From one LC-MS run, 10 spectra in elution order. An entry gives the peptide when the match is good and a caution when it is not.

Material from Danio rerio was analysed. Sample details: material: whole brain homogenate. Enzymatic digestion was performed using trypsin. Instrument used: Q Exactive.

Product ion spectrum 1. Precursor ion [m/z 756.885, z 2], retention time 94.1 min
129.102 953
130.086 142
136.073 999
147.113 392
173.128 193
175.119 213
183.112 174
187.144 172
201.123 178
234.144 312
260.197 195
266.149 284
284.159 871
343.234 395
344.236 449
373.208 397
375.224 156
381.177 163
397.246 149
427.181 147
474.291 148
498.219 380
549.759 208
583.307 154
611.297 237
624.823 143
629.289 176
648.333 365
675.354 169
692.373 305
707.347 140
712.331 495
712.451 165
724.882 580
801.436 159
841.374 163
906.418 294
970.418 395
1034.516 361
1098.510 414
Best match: VTTIKEEPYAM[Oxidation]SK
Confidence: secure, 99%
Modifications: oxidation on M11 | Bond coverage: 9 of 12 | From protein: Glutamate receptor (si:ch211-251b21.1, B8JLR6) | Protein positions: 27-39 | Observed mass: 1511.755 Da | Residues whose order the peaks leave open: T3-I4, P8-A10
Labelled peaks: y1 (147.113); y2 (234.144); y3 (381.177); y6 (712.331); y7 (841.374); y8 (970.418); y9 (1098.510); y9(2+) (549.759); y12(2+) (707.347); b2 (201.123); b7 (801.436); y1-H2O (129.102); y1-NH3 (130.086); y6-CH4SO (648.333); y8-CH4SO (906.418); y9-CH4SO (1034.516); y12-CH4SO(2+) (675.354); b2-H2O (183.112); b3-H2O (284.159); b4-H2O (397.246); a2 (173.128); parent-CH4SO(2+) (724.882); internal-TIK (343.234); imm(Y) (136.073)

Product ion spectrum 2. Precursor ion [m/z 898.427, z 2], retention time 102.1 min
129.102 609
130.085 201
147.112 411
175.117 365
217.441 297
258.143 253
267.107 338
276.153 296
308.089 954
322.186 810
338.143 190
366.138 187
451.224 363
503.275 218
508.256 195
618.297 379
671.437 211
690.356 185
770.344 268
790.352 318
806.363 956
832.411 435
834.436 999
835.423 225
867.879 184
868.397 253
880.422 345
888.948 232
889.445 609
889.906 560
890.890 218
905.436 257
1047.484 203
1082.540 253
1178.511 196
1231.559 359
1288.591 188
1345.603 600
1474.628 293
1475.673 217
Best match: IAHEGGPSGVTGDDNLEK
Confidence: secure, 99%
Modifications: none | Bond coverage: 12 of 17 | From protein: Titin isoform X1 (ttn.1, A0AC58GHJ4) | Protein positions: 1246-1263 | Observed mass: 1794.839 Da | Residues whose order the peaks leave open: I1-H3, P7-S8, G12-D13, N15-L16
Labelled peaks: y1 (147.112); y2 (276.153); y4 (503.275); y5 (618.297); y7 (790.352); y10 (1047.484); y12 (1231.559); y13 (1288.591); y14 (1345.603); y15 (1474.628); b3 (322.186); b4 (451.224); b5 (508.256); b9 (806.363); b10 (905.436); b13 (1178.511); y1-H2O (129.102); y1-NH3 (130.085); y2-H2O (258.143); parent-NH3(2+) (889.906); internal-HE (267.107); internal-AHE (338.143)

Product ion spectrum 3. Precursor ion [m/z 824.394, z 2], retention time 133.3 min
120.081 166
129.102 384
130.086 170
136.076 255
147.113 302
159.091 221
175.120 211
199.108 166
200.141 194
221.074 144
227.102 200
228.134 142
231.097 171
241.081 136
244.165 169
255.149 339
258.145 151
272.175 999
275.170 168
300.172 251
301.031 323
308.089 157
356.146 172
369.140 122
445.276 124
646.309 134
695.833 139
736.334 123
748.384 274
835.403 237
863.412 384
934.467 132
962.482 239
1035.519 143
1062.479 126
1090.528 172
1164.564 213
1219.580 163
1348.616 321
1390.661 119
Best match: WIEEQVDSSEAVQK
Confidence: secure, 99%
Modifications: none | Bond coverage: 9 of 13 | From protein: Histone-lysine N-methyltransferase SETDB1-B (setdb1b, Q08BR4) | Protein positions: 23-36 | Observed mass: 1646.773 Da | Residues whose order the peaks leave open: W1-I2, S8-E10, A11-V12
Labelled peaks: y1 (147.113); y2 (275.170); y4 (445.276); y7 (748.384); y8 (863.412); y9 (962.482); y10 (1090.528); y11 (1219.580); y12 (1348.616); b2 (300.172); y1-H2O (129.102); y1-NH3 (130.086); y2-NH3 (258.145); a2 (272.175); internal-QV (228.134); imm(W) (159.091)
Another precursor seems to contribute: EEPEETVVEETTEK (2+, m/z 824.88): b3 (356.146); y6 (736.334); y7 (835.403); y8 (934.467); y9 (1035.519); y10 (1164.564); y12 (1390.661)

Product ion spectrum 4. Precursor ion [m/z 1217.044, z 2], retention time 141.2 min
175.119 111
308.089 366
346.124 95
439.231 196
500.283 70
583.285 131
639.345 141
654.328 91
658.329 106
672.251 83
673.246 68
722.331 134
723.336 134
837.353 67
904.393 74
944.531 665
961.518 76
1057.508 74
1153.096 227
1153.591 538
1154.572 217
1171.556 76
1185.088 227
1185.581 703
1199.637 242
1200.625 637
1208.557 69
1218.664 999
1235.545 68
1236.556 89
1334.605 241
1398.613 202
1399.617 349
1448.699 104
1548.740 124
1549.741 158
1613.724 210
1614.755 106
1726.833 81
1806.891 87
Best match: TDESSSTLTIYNANVDHAGM[Oxidation]YK
Confidence: uncertain, 60%
Observed mass: 2432.073 Da
Labelled peaks: y6 (722.331); y7 (837.353); y11 (1235.545); y12 (1398.613); b3 (346.124); y6-CH4SO (658.329); y10-CH4SO (1057.508); y12-CH4SO (1334.605); y14-CH4SO (1548.740); b9-H2O (904.393); y11+i (1236.556); y14-CH4SO+i (1549.741)

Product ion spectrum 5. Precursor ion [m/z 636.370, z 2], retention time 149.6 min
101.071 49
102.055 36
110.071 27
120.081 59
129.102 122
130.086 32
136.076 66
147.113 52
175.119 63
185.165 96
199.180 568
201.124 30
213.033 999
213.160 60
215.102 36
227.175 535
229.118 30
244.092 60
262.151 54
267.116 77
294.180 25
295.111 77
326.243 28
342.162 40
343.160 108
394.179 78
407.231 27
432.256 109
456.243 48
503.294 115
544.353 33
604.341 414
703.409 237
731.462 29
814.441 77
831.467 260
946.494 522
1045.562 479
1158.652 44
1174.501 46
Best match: ILVDQVTAGISR
Confidence: secure, 99%
Modifications: none | Bond coverage: 10 of 11 | From protein: ELAV-like protein (elavl3, A0A8M3AYA7) | Protein positions: 155-166 | Observed mass: 1270.725 Da | Residues whose order the peaks leave open: G9-I10
Labelled peaks: y1 (175.119); y2 (262.151); y4 (432.256); y5 (503.294); y6 (604.341); y7 (703.409); y8 (831.467); y9 (946.494); y10 (1045.562); y11 (1158.652); b2 (227.175); b3 (326.243); y8-NH3 (814.441); y8-H2O(2+) (407.231); a2 (199.180); internal-LV-CO (185.165); internal-VT (201.124); internal-LV (213.160); internal-VD (215.102); internal-DQ (244.092); internal-VDQ (343.160); internal-LVDQ (456.243); imm(Q) (101.071)

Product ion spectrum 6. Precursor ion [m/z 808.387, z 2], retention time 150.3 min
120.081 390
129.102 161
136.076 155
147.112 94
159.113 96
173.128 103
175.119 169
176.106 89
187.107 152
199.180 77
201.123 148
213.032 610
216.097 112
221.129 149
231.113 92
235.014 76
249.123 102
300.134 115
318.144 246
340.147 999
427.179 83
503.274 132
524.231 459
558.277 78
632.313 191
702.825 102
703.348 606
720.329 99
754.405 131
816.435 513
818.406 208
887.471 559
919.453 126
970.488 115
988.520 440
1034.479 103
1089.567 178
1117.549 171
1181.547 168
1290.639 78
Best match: FTSVFDTPVM[Oxidation]EQAK
Confidence: probable, 90%
Modifications: oxidation on M10 | Bond coverage: 6 of 13 | From protein: Nebulin isoform X1 (neb, A0AC58GGB3) | Protein positions: 965-978 | Observed mass: 1614.759 Da | Residues whose order the peaks leave open: F1-T2, S3-V4, P8-A13
Labelled peaks: y1 (147.112); y7 (818.406); y8 (919.453); y9 (1034.479); y10 (1181.547); b2 (249.123); y1-H2O (129.102); y2-NH3 (201.123); y6-H2O (703.348); y7-CH4SO (754.405); y9-CH4SO (970.488); y10-CH4SO (1117.549); b2-H2O (231.113); b3-H2O (318.144); a2 (221.129); imm(F) (120.081)

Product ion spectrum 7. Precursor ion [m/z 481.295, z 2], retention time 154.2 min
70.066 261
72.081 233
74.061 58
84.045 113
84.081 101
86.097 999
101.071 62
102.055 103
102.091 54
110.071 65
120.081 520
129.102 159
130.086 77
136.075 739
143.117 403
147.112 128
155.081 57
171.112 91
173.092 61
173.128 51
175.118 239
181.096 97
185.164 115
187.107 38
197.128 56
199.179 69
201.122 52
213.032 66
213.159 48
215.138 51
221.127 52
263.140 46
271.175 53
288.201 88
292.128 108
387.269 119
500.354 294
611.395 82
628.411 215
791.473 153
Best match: GLYQLVIR
Confidence: secure, 99%
Modifications: none | Bond coverage: 6 of 7 | From protein: Titin isoform X1 (ttn.1, A0AC58GHJ4) | Protein positions: 26084-26091 | Observed mass: 960.575 Da | Residues whose order the peaks leave open: G1-L2
Labelled peaks: y1 (175.118); y2 (288.201); y3 (387.269); y4 (500.354); y5 (628.411); y6 (791.473); b2 (171.112); y2-NH3 (271.175); a2 (143.117); internal-LV-CO (185.164); internal-LV (213.159); internal-YQ (292.128); imm(V) (72.081); imm(Q-NH3) (84.045); imm(L/I) (86.097); imm(Q) (101.071); imm(Y) (136.075)

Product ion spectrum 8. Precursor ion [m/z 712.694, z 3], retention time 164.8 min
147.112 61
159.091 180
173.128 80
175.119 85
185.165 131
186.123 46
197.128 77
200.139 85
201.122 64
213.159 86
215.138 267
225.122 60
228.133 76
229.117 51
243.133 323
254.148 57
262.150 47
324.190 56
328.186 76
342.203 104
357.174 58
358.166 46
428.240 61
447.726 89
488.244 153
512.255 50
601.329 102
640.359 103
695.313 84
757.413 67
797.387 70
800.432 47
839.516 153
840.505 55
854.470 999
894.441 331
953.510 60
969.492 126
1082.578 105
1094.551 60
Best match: VLWQGTEDLSLPGVEHEAR
Confidence: probable, 90%
Modifications: none | Bond coverage: 6 of 18 | From protein: Retinal rod rhodopsin-sensitive cGMP 3',5'-cyclic phosphodiesterase subunit delta (pde6d, Q6DH83) | Protein positions: 30-48 | Observed mass: 2135.060 Da | Residues whose order the peaks leave open: V1-L2, W3-L9, S10-L11, G13-E15, H16-A18
Labelled peaks: y1 (175.119); y4 (512.255); y7 (797.387); y8 (894.441); y8(2+) (447.726); y10 (1094.551); b2 (213.159); a2 (185.165); internal-PGV (254.148); imm(W) (159.091)

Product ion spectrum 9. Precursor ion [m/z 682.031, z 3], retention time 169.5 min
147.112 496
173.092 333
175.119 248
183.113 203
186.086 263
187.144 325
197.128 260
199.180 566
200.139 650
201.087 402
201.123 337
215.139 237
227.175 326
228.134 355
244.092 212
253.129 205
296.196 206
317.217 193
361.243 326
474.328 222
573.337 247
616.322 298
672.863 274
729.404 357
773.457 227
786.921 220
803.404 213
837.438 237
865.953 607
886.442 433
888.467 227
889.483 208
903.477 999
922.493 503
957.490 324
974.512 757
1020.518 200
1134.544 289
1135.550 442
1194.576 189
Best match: LLSLTNEDALAGNEELTIK
Confidence: secure, 99%
Modifications: none | Bond coverage: 8 of 18 | From protein: Endoplasmin (hsp90b1, Q7T3L3) | Protein positions: 117-135 | Observed mass: 2043.071 Da | Residues whose order the peaks leave open: S3-D8, G12-E15, T17-I18
Labelled peaks: y1 (147.112); y3 (361.243); y4 (474.328); y8 (903.477); y9 (974.512); b2 (227.175); b8 (886.442); b9 (957.490); b3-H2O (296.196); a2 (199.180)

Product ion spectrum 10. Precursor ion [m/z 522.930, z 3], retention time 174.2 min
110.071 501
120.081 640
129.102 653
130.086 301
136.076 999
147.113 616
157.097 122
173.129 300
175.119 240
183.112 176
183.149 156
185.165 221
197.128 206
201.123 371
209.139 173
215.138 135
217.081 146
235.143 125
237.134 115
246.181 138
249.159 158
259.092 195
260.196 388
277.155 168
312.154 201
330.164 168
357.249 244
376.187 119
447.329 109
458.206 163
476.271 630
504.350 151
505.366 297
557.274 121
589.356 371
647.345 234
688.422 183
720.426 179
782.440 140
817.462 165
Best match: GVM[Oxidation]M[Oxidation]AVEEVISELK
Confidence: secure, 99%
Modifications: oxidation on M3 and oxidation on M4 | Bond coverage: 7 of 13 | From protein: 60 kDa heat shock protein, mitochondrial (hspd1, Q803B0) | Protein positions: 143-156 | Observed mass: 1565.768 Da | Residues whose order the peaks leave open: G1-V2, M3-E7, S11-E12
Labelled peaks: y1 (147.113); y2 (260.196); y4 (476.271); y5 (589.356); y6 (688.422); y7 (817.462); b2 (157.097); y1-NH3 (130.086); b5-CH4SO (458.206); b6-CH4SO (557.274); a2 (129.102); internal-ISE-H2O (312.154); internal-ISE (330.164)